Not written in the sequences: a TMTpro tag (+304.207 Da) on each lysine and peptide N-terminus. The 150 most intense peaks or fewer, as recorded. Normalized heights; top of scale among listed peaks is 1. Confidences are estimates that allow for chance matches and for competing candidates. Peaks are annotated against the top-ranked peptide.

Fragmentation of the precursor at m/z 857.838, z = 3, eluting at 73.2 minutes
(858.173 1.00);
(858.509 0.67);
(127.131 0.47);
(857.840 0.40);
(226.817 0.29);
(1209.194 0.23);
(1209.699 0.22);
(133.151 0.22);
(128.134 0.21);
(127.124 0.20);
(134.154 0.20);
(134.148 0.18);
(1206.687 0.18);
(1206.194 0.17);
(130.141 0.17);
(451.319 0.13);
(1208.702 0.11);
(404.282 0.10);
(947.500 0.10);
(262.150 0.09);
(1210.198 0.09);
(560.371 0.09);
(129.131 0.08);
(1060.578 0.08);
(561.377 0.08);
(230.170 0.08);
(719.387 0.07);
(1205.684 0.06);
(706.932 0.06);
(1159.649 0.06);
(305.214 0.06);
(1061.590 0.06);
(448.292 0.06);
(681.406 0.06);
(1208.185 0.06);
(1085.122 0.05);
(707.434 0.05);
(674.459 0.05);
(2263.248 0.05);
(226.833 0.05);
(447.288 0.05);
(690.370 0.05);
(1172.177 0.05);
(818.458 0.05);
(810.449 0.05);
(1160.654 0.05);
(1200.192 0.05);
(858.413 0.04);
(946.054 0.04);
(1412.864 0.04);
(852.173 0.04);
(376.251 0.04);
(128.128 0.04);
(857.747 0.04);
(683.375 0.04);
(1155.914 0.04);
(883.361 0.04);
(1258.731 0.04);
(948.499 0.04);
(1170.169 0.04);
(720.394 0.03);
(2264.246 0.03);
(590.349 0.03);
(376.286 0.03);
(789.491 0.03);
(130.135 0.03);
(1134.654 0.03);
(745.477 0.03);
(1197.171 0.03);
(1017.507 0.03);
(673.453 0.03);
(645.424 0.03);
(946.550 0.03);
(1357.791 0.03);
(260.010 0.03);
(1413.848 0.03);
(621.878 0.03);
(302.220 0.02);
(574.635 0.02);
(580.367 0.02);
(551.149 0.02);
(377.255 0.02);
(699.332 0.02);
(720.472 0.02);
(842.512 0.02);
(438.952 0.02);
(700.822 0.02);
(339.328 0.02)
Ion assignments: 451.319 (y1), 580.367 (y2), 681.406 (y3), 810.449 (y4), 621.878 (y5++), 1412.864 (y7), 706.932 (y7++), 404.282 (b1), 590.349 (b3), 719.387 (b4), 818.458 (b5), 947.500 (b6), 1060.578 (b7), 1159.649 (b8), 946.054 (b12++), 376.286 (a1), 852.173 (precursor-NH3+++), 857.840 (precursor+++), 305.214 (cleaved tag), 127.124 (reporter), 127.131 (reporter), 128.128 (reporter), 128.134 (reporter), 129.131 (reporter), 130.135 (reporter), 130.141 (reporter), 133.151 (reporter), 134.148 (reporter), 134.154 (reporter), 707.434 (y7++ iso1), 720.394 (b4 iso1), 858.173 (precursor+++ iso1), 858.509 (precursor+++ iso2), 946.550 (b12++ iso1), 948.499 (b6 iso1), 1061.590 (b7 iso1), 1160.654 (b8 iso1)
Peptide: VGEEVEIVGIKETQ(+0.98)K, probability 99%
Elemental formula: C96[13C]21H198N20[15N]6O36; Bonds covered: 12 of 14; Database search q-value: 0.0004; Order not fixed by the main ion series: G2-E3, G9-I10

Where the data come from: The digest was prepared with trypsin. Spectrometer: Orbitrap Fusion Lumos.